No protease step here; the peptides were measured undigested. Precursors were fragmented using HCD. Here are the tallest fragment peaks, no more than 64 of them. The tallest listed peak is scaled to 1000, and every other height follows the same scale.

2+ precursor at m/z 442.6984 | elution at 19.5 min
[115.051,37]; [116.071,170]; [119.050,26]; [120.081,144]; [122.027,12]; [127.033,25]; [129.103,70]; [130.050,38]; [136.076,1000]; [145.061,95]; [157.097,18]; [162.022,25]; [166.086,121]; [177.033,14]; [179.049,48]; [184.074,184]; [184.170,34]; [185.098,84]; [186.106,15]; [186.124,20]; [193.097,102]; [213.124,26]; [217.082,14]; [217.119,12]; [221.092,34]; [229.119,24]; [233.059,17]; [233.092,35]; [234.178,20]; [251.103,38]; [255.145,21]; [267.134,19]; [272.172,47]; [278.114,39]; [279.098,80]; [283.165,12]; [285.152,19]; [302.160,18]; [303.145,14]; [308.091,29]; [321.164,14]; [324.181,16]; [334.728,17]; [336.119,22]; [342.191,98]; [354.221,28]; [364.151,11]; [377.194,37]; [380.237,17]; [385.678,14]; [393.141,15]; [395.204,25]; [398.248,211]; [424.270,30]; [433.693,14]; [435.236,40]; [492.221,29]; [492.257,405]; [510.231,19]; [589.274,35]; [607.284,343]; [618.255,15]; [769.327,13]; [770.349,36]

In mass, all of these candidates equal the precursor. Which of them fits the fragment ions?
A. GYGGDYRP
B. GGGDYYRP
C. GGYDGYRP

Choose C, GGYDGYRP. Totals of matched b and y ions: 7 for A, 7 for B and 11 for C.

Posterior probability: 0.99
Fragment annotation:
115.05: b2
116.07: y1
136.08: imm(Y)
193.10: internal GY-28
221.09: internal GY
251.10: internal YD-28
255.15: y2-17
272.17: y2
278.11: b3
279.10: internal YD
336.12: internal GYD
377.19: internal GYR
385.68: y6^2+
393.14: b4
433.69: prec-18^2+
435.24: y3
492.22: internal DGYR
492.26: y4
589.27: y5-18
607.28: y5
769.33: b7
770.35: y6